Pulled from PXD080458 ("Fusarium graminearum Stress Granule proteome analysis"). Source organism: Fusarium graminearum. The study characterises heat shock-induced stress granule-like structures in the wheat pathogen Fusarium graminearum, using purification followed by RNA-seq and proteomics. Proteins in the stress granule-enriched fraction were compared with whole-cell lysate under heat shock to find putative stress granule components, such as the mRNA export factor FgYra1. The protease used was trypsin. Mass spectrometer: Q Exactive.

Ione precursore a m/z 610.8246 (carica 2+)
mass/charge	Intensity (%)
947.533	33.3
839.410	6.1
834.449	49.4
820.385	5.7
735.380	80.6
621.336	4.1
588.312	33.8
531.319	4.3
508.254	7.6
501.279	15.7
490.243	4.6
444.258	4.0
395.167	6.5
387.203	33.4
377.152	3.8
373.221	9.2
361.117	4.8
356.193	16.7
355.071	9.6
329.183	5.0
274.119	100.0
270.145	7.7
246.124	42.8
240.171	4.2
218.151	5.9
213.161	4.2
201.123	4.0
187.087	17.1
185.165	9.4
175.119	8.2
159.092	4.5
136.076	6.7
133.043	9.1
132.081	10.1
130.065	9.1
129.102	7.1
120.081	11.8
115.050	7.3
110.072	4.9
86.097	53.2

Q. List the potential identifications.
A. {"SWLVFSGAPTR": "high"}

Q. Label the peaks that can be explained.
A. 274.119 = b_2, 735.380 = y_7, 86.097 = immonium L/I, 834.449 = y_8, 246.124 = a_2, 588.312 = y_6, 387.203 = b_3, 947.533 = y_9, 356.193 = y_3-NH3, 501.279 = y_5, 120.081 = immonium F, 185.165 = int LV-CO, 373.221 = y_3, 175.119 = y_1, 270.145 = int APT, 159.092 = immonium W, 213.161 = int LV, 444.258 = y_4
Probable co-eluting peptide: EHQLLC(cam)DLC(cam)EAIEAK, charge 3, m/z 610.29; its peaks: 218.151 = y_2, 395.167 = b_3, 508.254 = b_4, 531.319 = y_5, 621.336 = b_5, 820.385 = y_7